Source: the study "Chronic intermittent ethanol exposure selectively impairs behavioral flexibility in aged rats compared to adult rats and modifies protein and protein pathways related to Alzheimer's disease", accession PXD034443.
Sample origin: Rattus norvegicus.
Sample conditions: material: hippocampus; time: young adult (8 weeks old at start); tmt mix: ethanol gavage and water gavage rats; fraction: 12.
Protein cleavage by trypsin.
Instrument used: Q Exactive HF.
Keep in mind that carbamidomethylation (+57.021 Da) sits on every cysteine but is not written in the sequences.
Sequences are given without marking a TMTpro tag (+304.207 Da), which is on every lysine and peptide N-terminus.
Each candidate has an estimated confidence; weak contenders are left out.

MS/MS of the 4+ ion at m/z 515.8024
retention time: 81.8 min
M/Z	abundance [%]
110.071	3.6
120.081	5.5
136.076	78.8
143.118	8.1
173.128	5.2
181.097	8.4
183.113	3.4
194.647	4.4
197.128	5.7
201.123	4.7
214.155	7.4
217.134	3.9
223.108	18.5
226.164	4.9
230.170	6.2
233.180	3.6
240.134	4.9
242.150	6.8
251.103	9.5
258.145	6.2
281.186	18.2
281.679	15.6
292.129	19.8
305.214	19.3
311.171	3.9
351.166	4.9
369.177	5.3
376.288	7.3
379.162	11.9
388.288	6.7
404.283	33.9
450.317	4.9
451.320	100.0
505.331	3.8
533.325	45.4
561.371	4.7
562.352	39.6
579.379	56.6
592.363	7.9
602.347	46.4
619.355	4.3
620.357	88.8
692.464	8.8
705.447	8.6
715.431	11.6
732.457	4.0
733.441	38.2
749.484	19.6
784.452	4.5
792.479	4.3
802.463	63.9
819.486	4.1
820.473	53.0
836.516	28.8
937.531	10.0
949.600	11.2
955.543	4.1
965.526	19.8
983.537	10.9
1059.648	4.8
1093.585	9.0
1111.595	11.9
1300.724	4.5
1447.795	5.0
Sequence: VESLSYQLSGLQK
Match probability: 0.99
Lower-ranked matches: -
PTMs: only the fixed ones
Calculated mass: 2059.1811 Da
Share of listed intensity explained: 89%
Protein match: Lamin B2 (Lmnb2, D3ZLC1)
Position in protein: 310-322
Identified fragments: 451.320 (y1) | 226.164 (y1 2+) | 579.379 (y2) | 692.464 (y3) | 749.484 (y4) | 836.516 (y5) | 949.600 (y6) | 404.283 (b1) | 533.325 (b2) | 620.357 (b3) | 733.441 (b4) | 820.473 (b5) | 983.537 (b6) | 1111.595 (b7) | 561.371 (y2-H2O) | 562.352 (y2-NH3) | 281.679 (y2-NH3 2+) | 732.457 (y4-NH3) | 819.486 (y5-NH3) | 1059.648 (y7-H2O) | 602.347 (b3-H2O) | 715.431 (b4-H2O) | 802.463 (b5-H2O) | 965.526 (b6-H2O) | 1093.585 (b7-H2O) | 376.288 (a1) | 505.331 (a2) | 592.363 (a3) | 705.447 (a4) | 792.479 (a5) | 955.543 (a6) | 173.128 (int(SL-CO)) | 183.113 (int(SL-H2O)) | 201.123 (int(SL)) | 214.155 (int(QL-CO)) | 223.108 (int(SY-CO)) | 240.134 (int(LSG-H2O)) | 242.150 (int(QL)) | 251.103 (int(SY)) | 258.145 (int(LSG)) | 292.129 (int(YQ)) | 379.162 (int(SYQ)) | 136.076 (Imm-Y) | 305.214 (intact tag)